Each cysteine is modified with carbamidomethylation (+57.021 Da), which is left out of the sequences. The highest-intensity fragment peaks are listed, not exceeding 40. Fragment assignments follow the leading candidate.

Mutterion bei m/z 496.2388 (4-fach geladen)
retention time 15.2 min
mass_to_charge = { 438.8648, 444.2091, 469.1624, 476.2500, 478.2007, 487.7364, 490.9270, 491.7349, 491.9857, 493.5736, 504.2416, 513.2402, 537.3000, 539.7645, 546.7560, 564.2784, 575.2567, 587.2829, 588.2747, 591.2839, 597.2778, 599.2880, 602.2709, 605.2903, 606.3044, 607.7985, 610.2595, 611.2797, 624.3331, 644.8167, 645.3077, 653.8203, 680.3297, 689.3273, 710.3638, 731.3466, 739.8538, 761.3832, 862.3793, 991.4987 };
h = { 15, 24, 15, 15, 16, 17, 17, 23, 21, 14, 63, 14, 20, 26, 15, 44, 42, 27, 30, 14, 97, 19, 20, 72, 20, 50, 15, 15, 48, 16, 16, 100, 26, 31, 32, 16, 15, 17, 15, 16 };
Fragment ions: [(537.3000, "y4"), (624.3331, "y5"), (761.3832, "y6"), (564.2784, "y9²⁺"), (607.7985, "y10²⁺"), (689.3273, "y11²⁺"), (739.8538, "y12²⁺"), (493.5736, "y12³⁺"), (504.2416, "b4"), (605.2903, "b5"), (611.2797, "b10²⁺"), (599.2880, "y10-NH3²⁺"), (680.3297, "y11-H2O²⁺"), (731.3466, "y12-NH3²⁺"), (587.2829, "b5-H2O"), (588.2747, "b5-NH3"), (602.2709, "b10-H2O²⁺"), (476.2500, "a4"), (491.7349, "p-H2O⁴⁺"), (491.9857, "p-NH3⁴⁺")]
Hits:
1) [Delta:H(2)C(2)]-KYGETYSHQTHSYNIK (very low)
Neutral mass: 1980.926 Da

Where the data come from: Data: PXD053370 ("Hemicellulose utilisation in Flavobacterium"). This sample is of Flavobacterium sp. F52 origin. Recorded for this sample: strain: DSM2064 (UW101); material: whole cells; medium: minimal A medium with glucose. The proteins had been digested by trypsin. The measurements were made on Orbitrap Fusion.